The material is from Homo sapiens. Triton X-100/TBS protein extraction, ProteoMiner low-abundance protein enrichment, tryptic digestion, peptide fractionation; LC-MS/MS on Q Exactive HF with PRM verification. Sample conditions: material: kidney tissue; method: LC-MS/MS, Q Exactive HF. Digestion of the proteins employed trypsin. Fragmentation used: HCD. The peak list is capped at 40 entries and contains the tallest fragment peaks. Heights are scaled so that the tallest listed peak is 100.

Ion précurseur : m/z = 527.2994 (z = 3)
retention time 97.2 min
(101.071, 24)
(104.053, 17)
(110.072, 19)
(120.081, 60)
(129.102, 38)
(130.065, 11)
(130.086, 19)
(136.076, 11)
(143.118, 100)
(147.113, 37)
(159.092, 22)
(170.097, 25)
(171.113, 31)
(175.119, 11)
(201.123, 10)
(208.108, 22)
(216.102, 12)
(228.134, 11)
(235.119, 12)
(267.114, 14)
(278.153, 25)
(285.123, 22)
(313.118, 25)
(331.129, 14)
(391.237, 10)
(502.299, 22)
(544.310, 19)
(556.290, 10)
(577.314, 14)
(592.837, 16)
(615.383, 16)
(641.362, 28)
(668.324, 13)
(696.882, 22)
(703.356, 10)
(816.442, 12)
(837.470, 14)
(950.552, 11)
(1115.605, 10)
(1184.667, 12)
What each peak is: y1 +K (147.113), y2 +M (278.153), y3 +L (391.237), y4 +W (577.314), y6 +FL (837.470), y7 +L (950.552), y8^2 +H (544.310), y9 +P (1184.667), y9^2 (592.837), y10^2 +P (641.362), b2 +AV (171.113), y1-18 (129.102), y1-17 (130.086), y11-17^2 (696.882), a2 (143.118), int. VQ (228.134), int. PH (235.119), Imm-Q (101.071), Imm-M (104.053), Imm-H (110.072), Imm-F (120.081), Imm-W (159.092)
Proposed peptides:
  AVQPPHLFLWLMK - confident
Monoisotopic mass: 1578.8745 Da | Mass error: +1.2 ppm | Cleavages seen: 10 of 12 | Protein's organism: Homo sapiens | Measured neutral mass: 1578.876 Da